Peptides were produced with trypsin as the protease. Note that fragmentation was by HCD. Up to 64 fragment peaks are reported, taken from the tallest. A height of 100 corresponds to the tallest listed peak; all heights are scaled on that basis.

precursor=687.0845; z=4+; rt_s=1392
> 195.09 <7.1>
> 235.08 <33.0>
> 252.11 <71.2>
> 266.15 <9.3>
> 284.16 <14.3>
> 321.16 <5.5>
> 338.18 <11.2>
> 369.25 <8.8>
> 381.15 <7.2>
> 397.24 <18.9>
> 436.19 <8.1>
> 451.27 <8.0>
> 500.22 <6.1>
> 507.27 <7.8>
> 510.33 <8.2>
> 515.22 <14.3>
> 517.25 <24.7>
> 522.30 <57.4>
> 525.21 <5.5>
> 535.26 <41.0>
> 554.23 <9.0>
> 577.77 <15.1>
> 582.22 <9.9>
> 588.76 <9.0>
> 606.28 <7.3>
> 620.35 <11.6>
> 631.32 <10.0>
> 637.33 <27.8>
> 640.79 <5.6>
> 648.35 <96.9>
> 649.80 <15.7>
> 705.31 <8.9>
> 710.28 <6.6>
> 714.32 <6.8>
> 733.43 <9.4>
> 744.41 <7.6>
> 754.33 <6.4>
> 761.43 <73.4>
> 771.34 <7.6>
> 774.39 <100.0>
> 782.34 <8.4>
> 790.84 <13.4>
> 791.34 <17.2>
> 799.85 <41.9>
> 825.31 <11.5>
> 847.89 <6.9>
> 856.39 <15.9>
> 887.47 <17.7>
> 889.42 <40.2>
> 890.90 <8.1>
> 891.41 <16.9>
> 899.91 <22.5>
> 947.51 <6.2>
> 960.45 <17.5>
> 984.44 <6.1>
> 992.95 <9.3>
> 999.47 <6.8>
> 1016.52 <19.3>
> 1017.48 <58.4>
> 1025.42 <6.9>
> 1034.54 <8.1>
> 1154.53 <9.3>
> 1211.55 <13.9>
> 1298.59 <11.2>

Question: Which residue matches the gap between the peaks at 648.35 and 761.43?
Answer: The residue matching the gap of 113.08 is leucine or isoleucine (L/I), residue mass 113.08.

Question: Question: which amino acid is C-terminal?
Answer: That is arginine (R).

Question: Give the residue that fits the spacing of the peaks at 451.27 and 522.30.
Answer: The peaks are 71.03 apart, matching alanine (A) with residue mass 71.04.

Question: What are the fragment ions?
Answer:
338.18 y2 +YR
451.27 y3 +L
522.30 y4 +A
637.33 y5 +D
774.39 y6 +H
889.42 y7 +N(deam)
960.45 y8 +A
1017.48 y9 +G
1154.53 y10 +H
577.77 y10++
1211.55 y11 +G
606.28 y11++
1298.59 y12 +S
649.80 y12++
714.32 y13++ +E
771.34 y14++ +N
799.85 y15++ +G
856.39 y16++ +L
899.91 y17++ +S
992.95 y18++ +W
252.11 b2 +NH
436.19 b4 +PS
535.26 b5 +V
648.35 b6 +I
761.43 b7 +I
947.51 b8 +W
1034.54 b9 +S
321.16 y2-NH3
999.47 y9-H2O
640.79 y12-H2O++
705.31 y13-H2O++
790.84 y15-H2O++
791.34 y15-NH3++
847.89 y16-NH3++
890.90 y17-H2O++
984.44 y18-NH3++
235.08 b2-NH3
517.25 b5-H2O
631.32 b6-NH3
744.41 b7-NH3
1016.52 b9-H2O
507.27 a5
620.35 a6
733.43 a7
195.09 GH internal
266.15 PSV-H2O internal
284.16 PSV internal
381.15 HGAN(deam) internal
397.24 PSVI internal
510.33 PSVII internal
891.41 y17-H2O++ M+1

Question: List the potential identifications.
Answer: {"NHPSVIIWSLGNESGHGAN(deam)HDALYR": "confident, 99%"}

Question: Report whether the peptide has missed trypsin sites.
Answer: The peptide contains none.

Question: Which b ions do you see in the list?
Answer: b2, b4, b5, b6, b7, b8 and b9.

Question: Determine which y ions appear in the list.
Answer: y2, y3, y4, y5, y6, y7, y8, y9, y10, y11, y12, y13, y14, y15, y16, y17 and y18.

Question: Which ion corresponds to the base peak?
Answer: Peak at m/z 774.39, assigned y6: the last 6 residues (HDALYR), charge 1+.